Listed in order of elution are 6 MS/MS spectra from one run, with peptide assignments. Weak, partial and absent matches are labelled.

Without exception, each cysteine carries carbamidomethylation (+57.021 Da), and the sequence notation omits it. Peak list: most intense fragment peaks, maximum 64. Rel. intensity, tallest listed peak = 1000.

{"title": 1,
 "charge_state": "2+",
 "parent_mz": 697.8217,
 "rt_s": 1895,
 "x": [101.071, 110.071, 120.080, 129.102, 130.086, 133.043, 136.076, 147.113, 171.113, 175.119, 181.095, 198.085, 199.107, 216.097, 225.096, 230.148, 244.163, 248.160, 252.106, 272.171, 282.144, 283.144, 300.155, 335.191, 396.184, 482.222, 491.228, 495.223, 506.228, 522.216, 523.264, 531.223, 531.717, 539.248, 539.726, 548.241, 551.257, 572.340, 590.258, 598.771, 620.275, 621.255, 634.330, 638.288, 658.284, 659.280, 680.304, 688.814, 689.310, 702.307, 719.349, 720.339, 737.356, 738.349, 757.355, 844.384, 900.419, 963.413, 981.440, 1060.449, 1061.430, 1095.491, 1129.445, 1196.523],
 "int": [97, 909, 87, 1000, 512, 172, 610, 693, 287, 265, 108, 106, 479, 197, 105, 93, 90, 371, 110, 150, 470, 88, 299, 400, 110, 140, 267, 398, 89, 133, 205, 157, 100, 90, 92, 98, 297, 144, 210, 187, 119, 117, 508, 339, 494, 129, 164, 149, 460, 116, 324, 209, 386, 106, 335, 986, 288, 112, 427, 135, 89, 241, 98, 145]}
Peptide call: [Formyl]-AVTNHSVYCSTK
Estimated probability: 90%
Modifications: formylation on the N-terminus | Intensity explained: 80% | Organism: Homo sapiens | Neutral mass: 1393.629 Da | Residues whose order the peaks leave open: A1-V2
Labelled peaks:
- y1, 147.11
- y2, 248.16
- y3, 335.19
- y4, 495.22
- y5, 658.28
- y6, 757.36
- y7, 844.38
- y8, 981.44
- y8²⁺, 491.23
- y9, 1095.49
- y10, 1196.52
- y10²⁺, 598.77
- b2, 199.11
- b3, 300.16
- b5, 551.26
- b6, 638.29
- b7, 737.36
- b8, 900.42
- b9, 1060.45
- y1-H2O, 129.10
- y1-NH3, 130.09
- y2-H2O, 230.15
- y8-H2O²⁺, 482.22
- y10-NH3²⁺, 590.26
- b2-H2O, 181.10
- b3-H2O, 282.14
- b4-H2O, 396.18
- b6-H2O, 620.28
- b7-H2O, 719.35
- b9-NH3²⁺, 522.22
- a2, 171.11
- a5, 523.26
- prec-H2O²⁺, 688.81
- prec-NH3²⁺, 689.31
- internal TN-H2O, 198.09
- internal TN, 216.10
- internal HS, 225.10
- Imm-H, 110.07
- Imm-C(cam), 133.04
- Imm-Y, 136.08

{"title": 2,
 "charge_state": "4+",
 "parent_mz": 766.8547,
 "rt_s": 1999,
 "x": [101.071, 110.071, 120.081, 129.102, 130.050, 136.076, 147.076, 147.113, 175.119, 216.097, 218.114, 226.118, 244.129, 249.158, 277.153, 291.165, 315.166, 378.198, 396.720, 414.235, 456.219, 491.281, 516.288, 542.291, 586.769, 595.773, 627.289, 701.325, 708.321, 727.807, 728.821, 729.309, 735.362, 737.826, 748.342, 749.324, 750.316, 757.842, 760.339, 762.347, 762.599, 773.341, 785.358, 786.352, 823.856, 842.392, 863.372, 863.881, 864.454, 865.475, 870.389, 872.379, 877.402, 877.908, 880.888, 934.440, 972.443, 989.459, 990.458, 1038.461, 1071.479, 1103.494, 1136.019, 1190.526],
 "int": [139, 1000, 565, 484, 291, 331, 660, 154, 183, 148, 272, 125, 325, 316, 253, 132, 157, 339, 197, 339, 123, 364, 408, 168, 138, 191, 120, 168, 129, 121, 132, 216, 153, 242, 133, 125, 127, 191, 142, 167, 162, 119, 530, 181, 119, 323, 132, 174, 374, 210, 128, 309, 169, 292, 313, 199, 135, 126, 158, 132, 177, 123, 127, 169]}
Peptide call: KDAVQQDGFNSLNTAHATENHGTGNHTAQ as its M+1 isotope
Estimated probability: 98%
Modifications: none | Intensity explained: 57% | Organism: Homo sapiens | Neutral mass: 3063.390 Da (M+1 peak) | Residues whose order the peaks leave open: K1-D2, Q6-G8, H16-N20, G22-T23, G24-N25, H26-T27
Labelled peaks:
- y1, 147.08
- y2, 218.11
- y4, 456.22
- y6, 627.29
- y8, 785.36
- y14²⁺, 737.83
- y15²⁺, 773.34
- y16²⁺, 823.86
- y17²⁺, 880.89
- b2, 244.13
- b3, 315.17
- b4, 414.24
- b5, 542.29
- b8, 842.39
- b9, 989.46
- b10, 1103.49
- b11, 1190.53
- b11²⁺, 595.77
- b20²⁺, 1071.48
- b21³⁺, 760.34
- y1-NH3, 130.05
- y14-H2O²⁺, 728.82
- y14-NH3²⁺, 729.31
- y17-NH3²⁺, 872.38
- b2-H2O, 226.12
- b9-NH3, 972.44
- b11-H2O²⁺, 586.77
- prec-NH3⁴⁺, 762.35
- internal NT, 216.10
- Imm-Q, 101.07
- Imm-H, 110.07
- Imm-F, 120.08
- prec-NH3⁴⁺ 13C, 762.60
- b9 13C, 990.46

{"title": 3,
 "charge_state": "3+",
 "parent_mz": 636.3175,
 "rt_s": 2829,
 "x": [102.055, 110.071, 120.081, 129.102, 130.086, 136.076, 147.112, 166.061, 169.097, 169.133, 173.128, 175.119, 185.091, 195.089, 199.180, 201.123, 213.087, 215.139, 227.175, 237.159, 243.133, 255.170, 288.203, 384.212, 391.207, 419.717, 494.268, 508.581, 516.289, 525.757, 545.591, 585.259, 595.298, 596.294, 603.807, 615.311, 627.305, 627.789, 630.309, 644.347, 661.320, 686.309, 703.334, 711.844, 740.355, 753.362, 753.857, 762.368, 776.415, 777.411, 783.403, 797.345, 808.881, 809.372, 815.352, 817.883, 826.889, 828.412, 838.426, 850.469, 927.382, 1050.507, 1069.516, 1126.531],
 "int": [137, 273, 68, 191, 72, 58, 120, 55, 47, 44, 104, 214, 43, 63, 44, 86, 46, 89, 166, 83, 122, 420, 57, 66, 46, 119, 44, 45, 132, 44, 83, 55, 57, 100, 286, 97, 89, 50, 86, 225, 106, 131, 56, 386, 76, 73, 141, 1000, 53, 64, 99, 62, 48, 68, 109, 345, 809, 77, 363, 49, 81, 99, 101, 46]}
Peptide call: [Formyl]-LLETTDRPDGHQNNLR
Estimated probability: 70%
Alternative assignments: something else, probability 30%
Neutral mass: 1905.931 Da
Labelled peaks:
- y1, 175.12
- y2, 288.20
- y4, 516.29
- y5, 644.35
- y6²⁺, 391.21
- y7, 838.43
- y7²⁺, 419.72
- y9, 1050.51
- y9²⁺, 525.76
- y10²⁺, 603.81
- y11²⁺, 661.32
- y12²⁺, 711.84
- y13²⁺, 762.37
- y13³⁺, 508.58
- y14²⁺, 826.89
- b2, 255.17
- b3, 384.21
- b9, 1069.52
- b10, 1126.53
- y10-NH3²⁺, 595.30
- y12-NH3²⁺, 703.33
- y13-NH3²⁺, 753.86
- y14-H2O²⁺, 817.88
- b2-H2O, 237.16
- a2, 227.18
- prec-H2O³⁺, 630.31
- internal PD-CO, 185.09
- internal GH, 195.09
- internal PD, 213.09
- internal LE-CO, 215.14
- internal LE, 243.13
- Imm-E, 102.06
- Imm-H, 110.07

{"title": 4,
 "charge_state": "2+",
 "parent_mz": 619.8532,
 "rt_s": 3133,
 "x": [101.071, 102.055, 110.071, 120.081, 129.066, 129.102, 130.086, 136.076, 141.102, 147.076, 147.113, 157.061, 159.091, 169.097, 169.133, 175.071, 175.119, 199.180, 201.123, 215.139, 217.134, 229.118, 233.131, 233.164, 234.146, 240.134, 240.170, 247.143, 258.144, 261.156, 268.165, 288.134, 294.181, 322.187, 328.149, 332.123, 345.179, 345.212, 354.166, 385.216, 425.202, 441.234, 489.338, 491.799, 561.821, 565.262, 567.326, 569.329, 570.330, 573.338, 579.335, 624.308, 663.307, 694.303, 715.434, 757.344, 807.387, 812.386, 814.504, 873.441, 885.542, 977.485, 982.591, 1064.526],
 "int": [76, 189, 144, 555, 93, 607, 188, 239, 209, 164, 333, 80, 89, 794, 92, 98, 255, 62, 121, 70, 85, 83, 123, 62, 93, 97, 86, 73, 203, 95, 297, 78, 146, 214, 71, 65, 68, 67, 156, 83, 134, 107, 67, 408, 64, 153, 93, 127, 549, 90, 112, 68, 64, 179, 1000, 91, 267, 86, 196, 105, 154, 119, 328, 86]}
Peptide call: [Formyl]-EVPAVPETLKK
Estimated probability: 90%
Modifications: formylation on the N-terminus | Intensity explained: 39% | Organism: Homo sapiens | Neutral mass: 1237.692 Da | Residues whose order the peaks leave open: E1-V2, P6-E7, T8-K10
Labelled peaks:
- y1, 147.11
- y4, 489.34
- y6, 715.43
- y7, 814.50
- y8, 885.54
- y9, 982.59
- y9²⁺, 491.80
- b3, 354.17
- b4, 425.20
- y1-H2O, 129.10
- y1-NH3, 130.09
- a2, 229.12
- internal VPA, 268.17
- internal PET, 328.15
- internal PETL, 441.23
- internal PETLK, 569.33
- Imm-E, 102.06

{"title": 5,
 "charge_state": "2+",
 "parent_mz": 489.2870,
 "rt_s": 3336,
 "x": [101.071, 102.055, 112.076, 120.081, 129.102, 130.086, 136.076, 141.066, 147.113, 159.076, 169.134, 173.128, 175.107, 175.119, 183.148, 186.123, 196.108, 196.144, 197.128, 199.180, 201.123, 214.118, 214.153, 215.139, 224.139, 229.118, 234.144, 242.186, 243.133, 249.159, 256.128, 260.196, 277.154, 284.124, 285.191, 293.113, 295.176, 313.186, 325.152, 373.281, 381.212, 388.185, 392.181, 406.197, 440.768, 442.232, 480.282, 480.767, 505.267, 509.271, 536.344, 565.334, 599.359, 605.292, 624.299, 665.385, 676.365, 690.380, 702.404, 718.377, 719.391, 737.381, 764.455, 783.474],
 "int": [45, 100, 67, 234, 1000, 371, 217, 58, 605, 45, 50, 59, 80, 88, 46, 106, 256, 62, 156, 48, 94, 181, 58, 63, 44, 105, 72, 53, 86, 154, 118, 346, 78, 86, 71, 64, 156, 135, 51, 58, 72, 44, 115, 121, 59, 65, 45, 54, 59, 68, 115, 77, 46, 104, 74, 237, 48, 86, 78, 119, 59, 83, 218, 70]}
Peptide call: [Formyl]-GKVEYLLK
Estimated probability: 85%
Alternative assignments: something else, probability 15%
Modifications: formylation on the N-terminus | Intensity explained: 70% | Organism: Homo sapiens | Neutral mass: 976.559 Da | Residues whose order the peaks leave open: G1-K2
Labelled peaks:
- y1, 147.11
- y2, 260.20
- y3, 373.28
- y4, 536.34
- y5, 665.39
- y6, 764.46
- b2, 214.12
- b3, 313.19
- b4, 442.23
- b5, 605.29
- b6, 718.38
- y1-H2O, 129.10
- y1-NH3, 130.09
- y2-H2O, 242.19
- b2-H2O, 196.11
- b3-H2O, 295.18
- a2, 186.12
- a3, 285.19
- a6, 690.38
- prec-H2O²⁺, 480.28
- internal VE-CO, 201.12
- internal VE, 229.12
- internal YL-CO, 249.16
- internal YL, 277.15
- internal EY, 293.11
- internal EYL-H2O, 388.19
- internal VEY, 392.18
- internal EYL, 406.20
- internal VEYL, 505.27
- Imm-E, 102.06
- Imm-Y, 136.08

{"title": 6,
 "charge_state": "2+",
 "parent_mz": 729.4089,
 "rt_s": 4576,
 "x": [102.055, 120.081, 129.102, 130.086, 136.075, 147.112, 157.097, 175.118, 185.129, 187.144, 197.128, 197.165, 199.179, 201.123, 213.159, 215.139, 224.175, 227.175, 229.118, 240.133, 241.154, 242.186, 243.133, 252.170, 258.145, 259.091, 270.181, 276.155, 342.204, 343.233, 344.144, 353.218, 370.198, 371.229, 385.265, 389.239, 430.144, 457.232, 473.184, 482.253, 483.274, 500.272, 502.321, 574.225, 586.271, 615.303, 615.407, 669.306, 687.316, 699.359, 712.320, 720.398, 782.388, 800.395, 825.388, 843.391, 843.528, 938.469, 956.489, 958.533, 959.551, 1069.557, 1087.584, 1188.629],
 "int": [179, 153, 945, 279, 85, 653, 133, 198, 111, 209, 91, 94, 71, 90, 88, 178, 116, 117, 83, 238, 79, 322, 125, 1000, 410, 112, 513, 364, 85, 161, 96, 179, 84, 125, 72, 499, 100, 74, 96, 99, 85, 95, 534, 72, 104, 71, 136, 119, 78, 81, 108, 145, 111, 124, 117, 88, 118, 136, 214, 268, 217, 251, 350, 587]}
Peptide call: [Formyl]-KLTEDDLILLEK
Estimated probability: 90%
Modifications: formylation on the N-terminus | Intensity explained: 78% | Organism: Homo sapiens | Neutral mass: 1456.803 Da | Residues whose order the peaks leave open: D6-L7
Labelled peaks:
- y1, 147.11
- y2, 276.16
- y3, 389.24
- y4, 502.32
- y5, 615.41
- y7, 843.53
- y8, 958.53
- y9, 1087.58
- y10, 1188.63
- b1, 157.10
- b2, 270.18
- b3, 371.23
- b4, 500.27
- b5, 615.30
- b8, 956.49
- y1-NH3, 130.09
- y2-H2O, 258.15
- b2-H2O, 252.17
- b3-H2O, 353.22
- b4-H2O, 482.25
- b6-H2O, 712.32
- b7-H2O, 825.39
- b8-H2O, 938.47
- a1, 129.10
- a2, 242.19
- a3, 343.23
- prec-H2O²⁺, 720.40
- internal LT-CO, 187.14
- internal LT-H2O, 197.13
- internal LI-CO, 199.18
- internal DL-CO, 201.12
- internal LT, 215.14
- internal LI, 227.18
- internal DL, 229.12
- internal LE, 243.13
- internal DLI, 342.20
- internal DDL, 344.14
- internal DDLI, 457.23
- internal EDDL, 473.18
- Imm-E, 102.06

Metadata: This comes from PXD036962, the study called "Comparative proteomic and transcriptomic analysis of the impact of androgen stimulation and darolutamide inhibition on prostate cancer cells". The sample was obtained from Homo sapiens. Cleavage enzyme: trypsin. Acquisition details: instrument Q Exactive Plus, fragmentation HCD.